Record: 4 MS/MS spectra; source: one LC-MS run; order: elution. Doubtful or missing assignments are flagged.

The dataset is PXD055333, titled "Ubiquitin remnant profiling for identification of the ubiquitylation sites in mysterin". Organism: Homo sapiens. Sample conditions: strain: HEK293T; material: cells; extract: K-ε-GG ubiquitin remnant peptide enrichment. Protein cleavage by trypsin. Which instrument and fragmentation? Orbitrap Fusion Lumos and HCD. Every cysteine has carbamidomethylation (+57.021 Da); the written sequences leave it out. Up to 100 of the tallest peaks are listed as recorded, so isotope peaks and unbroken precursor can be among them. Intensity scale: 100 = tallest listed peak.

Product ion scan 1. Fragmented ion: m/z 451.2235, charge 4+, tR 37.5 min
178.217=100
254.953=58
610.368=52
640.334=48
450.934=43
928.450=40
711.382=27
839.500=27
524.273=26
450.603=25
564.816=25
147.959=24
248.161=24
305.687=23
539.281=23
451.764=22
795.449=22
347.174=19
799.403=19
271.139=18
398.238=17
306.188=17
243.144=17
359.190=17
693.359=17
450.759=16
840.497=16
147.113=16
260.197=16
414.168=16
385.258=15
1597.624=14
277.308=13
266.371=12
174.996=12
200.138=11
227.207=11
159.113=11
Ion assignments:
* 147.11 = y1+
* 248.16 = y2+
* 359.19 = y3-NH3+
* 539.28 = y4+
* 640.33 = y5+
* 693.36 = y6-H2O+
* 799.40 = b8+
* 928.45 = b9+
Hits:
1. KGK[+114.0429]ADGGAEYATYQTK 60%
2. K[+114.0429]GKADGGAEYATYQTK 30%
The doubt is over which residue is modified.

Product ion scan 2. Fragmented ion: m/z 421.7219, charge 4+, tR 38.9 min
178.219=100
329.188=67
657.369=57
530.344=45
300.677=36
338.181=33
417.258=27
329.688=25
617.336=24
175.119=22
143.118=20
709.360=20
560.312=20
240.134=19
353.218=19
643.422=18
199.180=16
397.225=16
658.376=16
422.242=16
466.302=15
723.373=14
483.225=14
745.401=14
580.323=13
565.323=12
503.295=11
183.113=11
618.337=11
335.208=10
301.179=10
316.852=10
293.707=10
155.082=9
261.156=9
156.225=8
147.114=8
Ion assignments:
* 147.11 = y1+
* 240.13 = b2-H2O+
* 261.16 = y3+
* 329.19 = y6++
* 329.69 = y6++ isotope
* 483.23 = b4-H2O+
* 503.30 = y4+
* 560.31 = y5+
* 657.37 = y6+
* 658.38 = y6+ isotope
Hits:
1. EKQDEQVGLPGK[+114.0429]GGK 90%
Precursor error: -0.2 ppm | Backbone bonds with an ion: 5 of 14 | Protein match: DNA topoisomerase 2-alpha (TOP2A, P11388) | Residues the ladder does not order: E1-L9

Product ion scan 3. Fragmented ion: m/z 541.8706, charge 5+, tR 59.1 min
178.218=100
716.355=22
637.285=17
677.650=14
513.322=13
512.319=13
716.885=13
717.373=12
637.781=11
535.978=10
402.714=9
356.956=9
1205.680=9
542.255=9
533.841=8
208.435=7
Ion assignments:
* 512.32 = b4+
* 637.29 = y10++
* 637.78 = y10++ isotope
* 677.65 = y15+++
* 716.36 = y6+
* 716.89 = b10++
Hits:
1. RLELYFRPK[+114.0429]DPYCHPVCANR 60%

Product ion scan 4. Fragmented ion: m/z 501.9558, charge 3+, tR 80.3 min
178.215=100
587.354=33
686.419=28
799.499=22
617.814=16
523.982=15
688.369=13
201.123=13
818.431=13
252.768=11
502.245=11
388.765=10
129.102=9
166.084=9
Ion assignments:
* 129.10 = y1-H2O+
* 201.12 = a2+
* 587.35 = y5+
* 686.42 = y6+
* 799.50 = y7+
* 818.43 = b6+
Hits:
1. IDFSK[+114.0429]LVNLNVK 90%
Precursor error: -0.1 ppm | Backbone bonds with an ion: 3 of 11 | Protein match: Polypyrimidine tract-binding protein 2 (PTBP2, Q9UKA9) | Residues the ladder does not order: I1-K5, N8-K12